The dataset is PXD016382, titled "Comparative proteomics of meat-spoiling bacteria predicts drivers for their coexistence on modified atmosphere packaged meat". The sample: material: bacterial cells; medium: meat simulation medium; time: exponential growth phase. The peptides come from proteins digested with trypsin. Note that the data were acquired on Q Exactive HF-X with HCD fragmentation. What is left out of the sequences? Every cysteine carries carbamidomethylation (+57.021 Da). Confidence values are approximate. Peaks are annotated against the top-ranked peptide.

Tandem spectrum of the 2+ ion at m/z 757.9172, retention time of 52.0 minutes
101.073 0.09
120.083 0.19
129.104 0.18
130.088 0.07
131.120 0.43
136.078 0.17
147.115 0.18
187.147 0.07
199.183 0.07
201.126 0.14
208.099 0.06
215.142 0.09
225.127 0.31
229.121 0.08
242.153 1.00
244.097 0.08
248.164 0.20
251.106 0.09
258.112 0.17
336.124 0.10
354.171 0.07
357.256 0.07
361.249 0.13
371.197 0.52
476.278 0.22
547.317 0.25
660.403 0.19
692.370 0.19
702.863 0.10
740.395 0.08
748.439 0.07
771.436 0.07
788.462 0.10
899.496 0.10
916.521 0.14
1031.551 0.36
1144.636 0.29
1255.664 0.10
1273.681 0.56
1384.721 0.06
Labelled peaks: 147.115 y1, 248.164 y2, 361.249 y3, 476.278 y4, 547.317 y5, 660.403 y6, 788.462 y7, 916.521 y8, 1031.551 y9, 1144.636 y10, 1273.681 y11, 242.153 b2, 371.197 b3, 129.104 y1-H2O, 130.088 y1-NH3, 771.436 y7-NH3, 899.496 y8-NH3, 1255.664 y11-H2O, 1384.721 y12-NH3, 692.370 y12-H2O++, 225.127 b2-NH3, 354.171 b3-NH3, 187.147 internal LT-CO, 201.126 internal LD-CO, 215.142 internal LT, 229.121 internal LD, 244.097 internal DQ, 258.112 internal QE, 101.073 imm(Q)
Interpretation: IQELDQQLADLTK
Probability correct: 99%
Runners-up: -
Precursor mass error: +13.9 ppm
Bond coverage: 11 of 12
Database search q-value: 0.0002
Protein match: Chromosome partition protein Smc (smc, A0AAW9JV18)
Location: 332-344
Precursor neutral mass: 1513.820 Da
Order taken from the database: I1-Q2